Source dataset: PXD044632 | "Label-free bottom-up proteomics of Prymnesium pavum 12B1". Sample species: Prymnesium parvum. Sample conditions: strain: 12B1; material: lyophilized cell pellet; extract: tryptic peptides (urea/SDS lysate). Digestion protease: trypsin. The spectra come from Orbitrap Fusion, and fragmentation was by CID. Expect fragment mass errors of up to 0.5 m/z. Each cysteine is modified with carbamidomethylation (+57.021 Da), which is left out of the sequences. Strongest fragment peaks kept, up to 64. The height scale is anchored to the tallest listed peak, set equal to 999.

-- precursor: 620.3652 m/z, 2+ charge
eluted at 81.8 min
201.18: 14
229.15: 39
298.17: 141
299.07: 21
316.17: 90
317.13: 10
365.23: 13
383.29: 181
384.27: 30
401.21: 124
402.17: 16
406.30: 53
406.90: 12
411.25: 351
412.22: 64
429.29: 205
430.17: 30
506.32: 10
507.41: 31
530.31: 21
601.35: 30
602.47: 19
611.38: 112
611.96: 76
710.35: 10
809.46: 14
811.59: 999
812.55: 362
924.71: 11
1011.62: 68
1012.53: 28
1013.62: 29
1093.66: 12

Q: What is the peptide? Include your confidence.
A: IDSIPIANGVIK, near certain, 99%

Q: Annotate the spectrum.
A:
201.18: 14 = a2
229.15: 39 = b2
298.17: 141 = b3-18
299.07: 21 = ?
316.17: 90 = b3
317.13: 10 = ?
365.23: 13 = ?
383.29: 181 = ?
384.27: 30 = ?
401.21: 124 = a4
402.17: 16 = ?
406.30: 53 = y8^2
406.90: 12 = ?
411.25: 351 = b4-18
412.22: 64 = ?
429.29: 205 = b4
430.17: 30 = b4 iso1
506.32: 10 = ?
507.41: 31 = ?
530.31: 21 = y5
601.35: 30 = y6
602.47: 19 = ?
611.38: 112 = prec-18^2
611.96: 76 = ?
710.35: 10 = b7
809.46: 14 = ?
811.59: 999 = y8
812.55: 362 = y8 iso1
924.71: 11 = ?
1011.62: 68 = y10
1012.53: 28 = y10 iso1
1013.62: 29 = ?
1093.66: 12 = b11

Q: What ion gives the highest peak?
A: The ion y8 gives the peak at m/z 811.59; it corresponds to the last 8 residues (PIANGVIK), charge 1+.

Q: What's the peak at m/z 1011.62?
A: The peak at m/z 1011.62 is y10: the last 10 residues (SIPIANGVIK), charge 1+.